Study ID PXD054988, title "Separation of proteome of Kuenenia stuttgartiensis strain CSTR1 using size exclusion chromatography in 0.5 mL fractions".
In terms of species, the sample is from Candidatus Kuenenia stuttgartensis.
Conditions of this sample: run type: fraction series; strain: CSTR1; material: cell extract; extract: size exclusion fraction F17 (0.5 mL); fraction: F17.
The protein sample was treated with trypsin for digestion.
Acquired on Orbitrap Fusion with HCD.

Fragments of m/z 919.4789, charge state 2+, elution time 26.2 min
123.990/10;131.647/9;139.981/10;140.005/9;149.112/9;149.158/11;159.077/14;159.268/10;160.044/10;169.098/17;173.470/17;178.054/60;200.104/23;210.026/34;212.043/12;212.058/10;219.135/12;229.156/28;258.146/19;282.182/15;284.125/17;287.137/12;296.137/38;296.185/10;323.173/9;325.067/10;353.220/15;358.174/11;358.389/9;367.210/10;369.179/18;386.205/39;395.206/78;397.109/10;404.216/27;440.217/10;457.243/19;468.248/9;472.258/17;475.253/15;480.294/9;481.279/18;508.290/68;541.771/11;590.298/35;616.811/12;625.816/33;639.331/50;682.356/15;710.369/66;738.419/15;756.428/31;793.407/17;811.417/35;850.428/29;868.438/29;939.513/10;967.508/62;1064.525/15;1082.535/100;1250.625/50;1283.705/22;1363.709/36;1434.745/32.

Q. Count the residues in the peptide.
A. It has 19 residues.

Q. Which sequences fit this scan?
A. ASHVIMATGVDPALAQGTV, 99%

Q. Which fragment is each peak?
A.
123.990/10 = unknown;131.647/9 = unknown;139.981/10 = unknown;140.005/9 = unknown;149.112/9 = unknown;149.158/11 = unknown;159.077/14 = b2;159.268/10 = unknown;160.044/10 = unknown;169.098/17 = int PA;173.470/17 = unknown;178.054/60 = unknown;200.104/23 = int AQ;210.026/34 = unknown;212.043/12 = unknown;212.058/10 = unknown;219.135/12 = y2;229.156/28 = unknown;258.146/19 = y3-H2O;282.182/15 = int PAL;284.125/17 = int DPA;287.137/12 = int QGT;296.137/38 = b3;296.185/10 = unknown;323.173/9 = unknown;325.067/10 = unknown;353.220/15 = int PALA;358.174/11 = int AQGT;358.389/9 = unknown;367.210/10 = a4;369.179/18 = int GVDP;386.205/39 = y4-H2O;395.206/78 = b4;397.109/10 = unknown;404.216/27 = y4;440.217/10 = unknown;457.243/19 = y5-H2O;468.248/9 = unknown;472.258/17 = unknown;475.253/15 = y5;480.294/9 = a5;481.279/18 = int PALAQ;508.290/68 = b5;541.771/11 = b11(2+);590.298/35 = b12(2+);616.811/12 = b13-H2O(2+);625.816/33 = b13(2+);639.331/50 = b6;682.356/15 = b14(2+);710.369/66 = b7;738.419/15 = y8-H2O;756.428/31 = y8;793.407/17 = b8-H2O;811.417/35 = b8;850.428/29 = b9-H2O;868.438/29 = b9;939.513/10 = a10;967.508/62 = b10;1064.525/15 = b11-H2O;1082.535/100 = b11;1250.625/50 = b13;1283.705/22 = unknown;1363.709/36 = b14;1434.745/32 = b15.

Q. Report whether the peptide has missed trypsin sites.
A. None were missed.

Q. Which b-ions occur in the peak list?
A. b2, b3, b4, b5, b6, b7, b8, b9, b10, b11, b12, b13, b14 and b15.

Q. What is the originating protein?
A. cysteine desulfurase (nifS_2, A0A2C9CFH5, Kuenenia stuttgartiensis), residues 332 to 350; the same sequence is also encoded elsewhere (other genes: 1).

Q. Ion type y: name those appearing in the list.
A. y2, y4, y5 and y8.